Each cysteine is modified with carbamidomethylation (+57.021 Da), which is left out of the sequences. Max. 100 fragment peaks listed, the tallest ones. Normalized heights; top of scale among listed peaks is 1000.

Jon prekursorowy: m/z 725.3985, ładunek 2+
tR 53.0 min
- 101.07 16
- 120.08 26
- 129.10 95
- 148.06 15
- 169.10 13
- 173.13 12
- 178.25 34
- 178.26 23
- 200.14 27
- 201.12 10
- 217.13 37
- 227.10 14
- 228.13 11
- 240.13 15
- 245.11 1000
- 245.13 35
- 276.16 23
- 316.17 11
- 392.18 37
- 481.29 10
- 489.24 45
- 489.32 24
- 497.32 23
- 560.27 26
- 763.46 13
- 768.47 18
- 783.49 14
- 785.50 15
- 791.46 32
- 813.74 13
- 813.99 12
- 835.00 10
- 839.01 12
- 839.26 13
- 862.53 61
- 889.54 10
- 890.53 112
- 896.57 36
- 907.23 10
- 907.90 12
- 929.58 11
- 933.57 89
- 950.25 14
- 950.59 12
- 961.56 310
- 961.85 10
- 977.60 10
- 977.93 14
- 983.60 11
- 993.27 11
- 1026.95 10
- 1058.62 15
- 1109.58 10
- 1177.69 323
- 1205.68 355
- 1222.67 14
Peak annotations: 148.06: y_1; 245.11: y_2; 392.18: y_3; 489.24: y_4; 560.27: y_5; 1109.58: y_9; 1222.67: y_10; 228.13: b_2; 497.32: b_4; 791.46: b_6; 890.53: b_7; 961.56: b_8; 481.29: b_8^2; 1058.62: b_9; 1205.68: b_10; 227.10: y_2-H2O; 200.14: a_2; 763.46: a_6; 862.53: a_7; 933.57: a_8; 1177.69: a_10; 169.10: internal AP; 316.17: internal APF; 120.08: F immonium
ID: NLLRFFVAPFPE
Est. probability: 99%
Modified residues: none; Elemental formula: C72H104N16O16; Calculated mass: 1448.7816 Da; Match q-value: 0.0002; Protein match: Alpha-S1-casein (CSN1S1, P02662); Residues: 34-45; Taxon: Bos taurus

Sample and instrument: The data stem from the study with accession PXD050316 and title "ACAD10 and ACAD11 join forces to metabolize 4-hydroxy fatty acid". Organism: Homo sapiens. Sample details: material: cell lysate affinity pull-down; extract: anti-HA pull-down. The protease used was Glu-C. MS instrument: Orbitrap Fusion Lumos | fragmentation: HCD.